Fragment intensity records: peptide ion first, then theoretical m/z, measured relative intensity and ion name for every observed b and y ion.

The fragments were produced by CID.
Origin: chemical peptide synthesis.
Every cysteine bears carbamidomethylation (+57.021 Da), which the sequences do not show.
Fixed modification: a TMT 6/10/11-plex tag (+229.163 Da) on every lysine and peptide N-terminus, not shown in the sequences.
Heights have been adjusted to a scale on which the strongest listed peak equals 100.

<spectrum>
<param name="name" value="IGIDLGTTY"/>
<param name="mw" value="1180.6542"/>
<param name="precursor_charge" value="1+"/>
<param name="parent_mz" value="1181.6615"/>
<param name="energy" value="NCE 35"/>
<mz_array>628.39 741.47 899.54 1000.59 798.49 513.36 400.28 343.25</mz_array>
<intensity_array>100.0 27.0 26.0 24.0 21.0 13.0 8.0 3.0</intensity_array>
<ann>"b4" "b5" "b7" "b8" "b6" "b3" "b2" "b1"</ann>
</spectrum>

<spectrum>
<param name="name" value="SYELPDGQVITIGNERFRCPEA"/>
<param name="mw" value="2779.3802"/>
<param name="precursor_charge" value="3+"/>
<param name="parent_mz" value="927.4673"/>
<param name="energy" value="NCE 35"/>
<mz_array>722.39 609.31 1030.00 895.45 1218.62 981.48 934.47 935.45 1119.55 1233.13 468.23 779.35 1086.55 1432.75 480.27 819.45 831.43 1331.70 1001.53 725.35 1151.07 632.28 781.89 991.49 1235.56 1545.84 317.20 1075.06 589.77 618.28 1064.49 476.18 674.82 1153.11 1178.54 1281.65 316.15 1346.17 1449.69 1845.94 532.75 1846.92</mz_array>
<intensity_array>100.0 98.6 78.4 75.7 60.8 47.3 40.6 21.6 21.6 18.9 17.6 17.6 17.6 16.2 13.5 13.5 13.5 13.5 12.2 10.8 10.8 9.5 9.5 9.5 8.1 8.1 6.8 6.8 5.4 5.4 5.4 4.1 4.1 4.1 4.1 4.1 2.7 2.7 2.7 2.7 1.4 1.4</intensity_array>
<ann>"b4" "b3" "y18^2" "y15^2" "b9" "y17^2" "b6" "y7" "b8" "b19^2" "y7^2" "y6" "y19^2" "b11" "b2" "b5" "y14^2" "b10" "b16^2" "y12^2" "y20^2" "y5" "y13^2" "b7" "y10" "b12" "b1" "b17^2" "y9^2" "y10^2" "y8" "y4" "y11^2" "b18^2" "y9" "b20^2" "y3" "b21^2" "y12" "b15" "y8^2" "y16"</ann>
</spectrum>

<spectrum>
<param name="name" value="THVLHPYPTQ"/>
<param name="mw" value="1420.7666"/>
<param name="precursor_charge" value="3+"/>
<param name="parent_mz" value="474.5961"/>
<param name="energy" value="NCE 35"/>
<mz_array>638.36 539.31 409.25 345.18 147.08 468.28 587.83 284.18 340.72 680.43 248.12 567.35 605.29</mz_array>
<intensity_array>100.0 83.3 50.0 33.3 25.0 16.7 16.7 8.3 8.3 8.3 4.2 4.2 4.2</intensity_array>
<ann>"b9^2" "b7^2" "b5^2" "y3" "y1" "b2" "b8^2" "b3^2" "b4^2" "b4" "y2" "b3" "y5"</ann>
</spectrum>

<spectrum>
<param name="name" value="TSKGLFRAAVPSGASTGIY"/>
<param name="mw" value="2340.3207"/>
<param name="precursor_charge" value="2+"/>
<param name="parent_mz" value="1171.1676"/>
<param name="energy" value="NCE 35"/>
<mz_array>1024.09 1489.93 1080.63 852.41 945.61 901.54 1092.68 745.47 995.58 1390.86 695.93 866.02 1006.06 962.55 1093.55 1566.83 1248.78 837.51 1249.65 1396.72 625.33 775.51 951.48 832.53 1319.82 540.27 1509.81 1802.07 1924.09 453.23 755.36 1022.52</mz_array>
<intensity_array>100.0 98.0 77.0 34.0 27.0 25.0 17.0 16.0 15.0 15.0 14.0 13.0 10.0 9.0 9.0 9.0 7.0 6.0 6.0 5.0 4.0 4.0 4.0 3.0 3.0 2.0 2.0 2.0 2.0 1.0 1.0 1.0</intensity_array>
<ann>"b17^2" "b10" "b18^2" "y9" "b5" "b14^2" "b6" "b10^2" "b16^2" "b9" "b9^2" "b13^2" "y18^2" "y17^2" "y12" "y16" "b7" "b12^2" "y13" "y14" "y13^2" "b3" "y10" "b4" "b8" "y5" "y15" "b14" "y17" "y4" "y8" "y11"</ann>
</spectrum>

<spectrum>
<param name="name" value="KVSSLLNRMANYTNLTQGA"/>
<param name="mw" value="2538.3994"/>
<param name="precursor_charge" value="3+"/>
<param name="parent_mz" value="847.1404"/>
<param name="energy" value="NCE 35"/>
<mz_array>1082.62 1133.14 1026.08 918.53 969.06 779.98 678.94 744.46 783.89 376.18 837.00 977.00 489.27 1197.17 686.50 704.36 860.56 981.46 275.14 487.33 543.87 587.43 600.89 603.31 670.32 773.53 867.42 1183.54 343.75 430.78 727.35 973.64 1052.50 1086.73</mz_array>
<intensity_array>100.0 85.0 64.0 34.0 29.0 16.0 14.0 14.0 8.0 5.0 5.0 5.0 4.0 4.0 3.0 3.0 3.0 3.0 2.0 2.0 2.0 2.0 2.0 2.0 2.0 2.0 2.0 2.0 1.0 1.0 1.0 1.0 1.0 1.0</intensity_array>
<ann>"b15^2" "b16^2" "b14^2" "b12^2" "b13^2" "b10^2" "b8^2" "b9^2" "y14^2" "y4" "b11^2" "y18^2" "y5" "b17^2" "b2" "y7" "b4" "y9" "y3" "b5^2" "b6^2" "b1" "b7^2" "y6" "y12^2" "b3" "y8" "y11" "b2^2" "b4^2" "y13^2" "b5" "y10" "b6"</ann>
</spectrum>

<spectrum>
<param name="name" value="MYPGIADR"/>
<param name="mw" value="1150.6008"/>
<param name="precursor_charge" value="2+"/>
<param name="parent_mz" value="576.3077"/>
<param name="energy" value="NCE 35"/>
<mz_array>977.50 791.40 524.27 628.34 361.18 678.35 175.12 531.29 862.47 474.27 396.21 290.15 621.33</mz_array>
<intensity_array>100.0 76.0 56.0 46.0 35.0 33.0 26.0 21.0 21.0 11.0 7.0 3.0 3.0</intensity_array>
<ann>"b7" "y7" "b2" "y6" "y3" "b4" "y1" "y5" "b6" "y4" "y7^2" "y2" "b3"</ann>
</spectrum>